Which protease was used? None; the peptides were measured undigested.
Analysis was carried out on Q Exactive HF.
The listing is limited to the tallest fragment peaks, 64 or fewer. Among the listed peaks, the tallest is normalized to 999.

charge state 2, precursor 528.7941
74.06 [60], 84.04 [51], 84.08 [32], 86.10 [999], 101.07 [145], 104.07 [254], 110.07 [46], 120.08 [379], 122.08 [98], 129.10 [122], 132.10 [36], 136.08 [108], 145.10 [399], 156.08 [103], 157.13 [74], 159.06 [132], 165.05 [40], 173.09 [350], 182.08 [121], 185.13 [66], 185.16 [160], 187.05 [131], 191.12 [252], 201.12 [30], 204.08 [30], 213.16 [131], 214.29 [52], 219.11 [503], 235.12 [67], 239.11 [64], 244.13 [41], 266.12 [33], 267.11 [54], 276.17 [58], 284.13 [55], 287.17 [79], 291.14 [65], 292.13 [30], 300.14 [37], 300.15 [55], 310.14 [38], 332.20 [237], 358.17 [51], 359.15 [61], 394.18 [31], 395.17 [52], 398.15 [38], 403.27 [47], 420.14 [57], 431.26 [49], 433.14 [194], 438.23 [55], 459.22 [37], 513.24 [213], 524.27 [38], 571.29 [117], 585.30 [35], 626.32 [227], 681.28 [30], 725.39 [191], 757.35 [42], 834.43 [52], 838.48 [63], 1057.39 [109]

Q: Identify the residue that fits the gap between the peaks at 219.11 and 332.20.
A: The interval measures 113.09 and matches leucine or isoleucine (L/I), residue mass 113.08.

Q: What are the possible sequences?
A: FAIVITQQH, probability 0.99

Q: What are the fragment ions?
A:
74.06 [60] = imm(T), 84.04 [51] = imm(Q-NH3), 84.08 [32] = n/a, 86.10 [999] = imm(L/I), 101.07 [145] = imm(Q), 104.07 [254] = n/a, 110.07 [46] = imm(H), 120.08 [379] = imm(F), 122.08 [98] = n/a, 129.10 [122] = n/a, 132.10 [36] = n/a, 136.08 [108] = n/a, 145.10 [399] = n/a, 156.08 [103] = y1, 157.13 [74] = AI-CO internal, 159.06 [132] = n/a, 165.05 [40] = n/a, 173.09 [350] = n/a, 182.08 [121] = n/a, 185.13 [66] = AI internal, 185.16 [160] = IV-CO internal, 187.05 [131] = n/a, 191.12 [252] = a2, 201.12 [30] = n/a, 204.08 [30] = n/a, 213.16 [131] = IV internal, 214.29 [52] = n/a, 219.11 [503] = b2, 235.12 [67] = n/a, 239.11 [64] = n/a, 244.13 [41] = n/a, 266.12 [33] = y2-H2O, 267.11 [54] = y2-NH3, 276.17 [58] = n/a, 284.13 [55] = y2, 287.17 [79] = n/a, 291.14 [65] = n/a, 292.13 [30] = n/a, 300.14 [37] = n/a, 300.15 [55] = n/a, 310.14 [38] = n/a, 332.20 [237] = b3, 358.17 [51] = TQQ internal, 359.15 [61] = n/a, 394.18 [31] = y3-H2O, 395.17 [52] = y3-NH3, 398.15 [38] = n/a, 403.27 [47] = a4, 420.14 [57] = n/a, 431.26 [49] = b4, 433.14 [194] = n/a, 438.23 [55] = n/a, 459.22 [37] = n/a, 513.24 [213] = y4, 524.27 [38] = n/a, 571.29 [117] = n/a, 585.30 [35] = n/a, 626.32 [227] = y5, 681.28 [30] = n/a, 725.39 [191] = y6, 757.35 [42] = n/a, 834.43 [52] = n/a, 838.48 [63] = y7, 1057.39 [109] = n/a